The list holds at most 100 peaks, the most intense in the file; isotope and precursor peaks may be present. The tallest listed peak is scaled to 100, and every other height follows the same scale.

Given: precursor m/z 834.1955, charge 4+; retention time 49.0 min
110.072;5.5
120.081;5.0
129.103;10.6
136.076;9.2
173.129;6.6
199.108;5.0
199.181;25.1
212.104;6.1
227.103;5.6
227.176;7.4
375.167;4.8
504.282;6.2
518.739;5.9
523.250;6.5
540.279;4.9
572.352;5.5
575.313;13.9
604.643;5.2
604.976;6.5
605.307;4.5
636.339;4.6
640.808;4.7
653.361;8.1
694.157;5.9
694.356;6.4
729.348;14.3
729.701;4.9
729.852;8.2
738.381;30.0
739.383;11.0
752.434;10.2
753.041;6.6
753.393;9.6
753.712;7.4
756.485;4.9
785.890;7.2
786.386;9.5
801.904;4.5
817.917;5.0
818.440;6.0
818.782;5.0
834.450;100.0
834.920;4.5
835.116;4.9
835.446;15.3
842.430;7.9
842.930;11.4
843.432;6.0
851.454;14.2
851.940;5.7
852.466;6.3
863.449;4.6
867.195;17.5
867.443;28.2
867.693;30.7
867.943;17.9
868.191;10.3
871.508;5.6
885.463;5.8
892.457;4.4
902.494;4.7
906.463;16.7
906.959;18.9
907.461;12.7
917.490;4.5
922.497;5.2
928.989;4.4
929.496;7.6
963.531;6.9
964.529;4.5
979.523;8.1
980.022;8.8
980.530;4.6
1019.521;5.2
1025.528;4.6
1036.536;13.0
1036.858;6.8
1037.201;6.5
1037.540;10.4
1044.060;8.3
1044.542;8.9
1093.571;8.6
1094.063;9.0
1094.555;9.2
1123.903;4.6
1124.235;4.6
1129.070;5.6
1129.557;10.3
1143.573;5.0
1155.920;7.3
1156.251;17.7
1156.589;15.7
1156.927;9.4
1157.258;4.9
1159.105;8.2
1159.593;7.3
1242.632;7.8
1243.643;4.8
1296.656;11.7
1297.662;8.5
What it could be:
- LIPENLDDLWHLSHIIQPYNAIYAVTER (90%)
PTMs: none; Chemical formula: C154H233N39O44; Theoretical neutral mass: 3332.7194 Da; Backbone bonds with an ion: 10 of 27; Order not fixed by the main ion series: P3-L6, D7-H14, I15-Q17, P18-Y19, V25-R28
Fragment matches:
immonium H 110.07
immonium Y 136.08
a2 199.18
b2 227.18
internal PYN 375.17
y4 504.28
y5 575.31
y6 738.38
y6 isotope 739.38
b14^2+ 842.43
b14^2+ isotope 842.93
b14^2+ 2nd isotope 843.43
y7 851.45
y22^3+ 885.46
b8-H2O 892.46
y8 922.50
y16-H2O^2+ 928.99
y16-NH3^2+ 929.50
b17^2+ 1019.52
y9 1036.54
y9 isotope 1037.54
y11 1296.66
y11 isotope 1297.66

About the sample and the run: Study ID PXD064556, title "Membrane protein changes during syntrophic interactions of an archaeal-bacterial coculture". Organisms in this study: Nitratidesulfovibrio vulgaris str. Hildenborough and Methanococcus maripaludis S2. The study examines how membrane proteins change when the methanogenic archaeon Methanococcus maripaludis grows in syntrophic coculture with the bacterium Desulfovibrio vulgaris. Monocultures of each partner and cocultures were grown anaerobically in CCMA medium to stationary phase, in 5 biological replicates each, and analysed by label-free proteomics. Sample conditions: treatment: monoculture; material: whole cells; medium: CCMA medium, anaerobic, 37 °C; time: stationary phase. The digesting enzyme was trypsin. MS/MS on Orbitrap Exploris 480, fragmentation by HCD.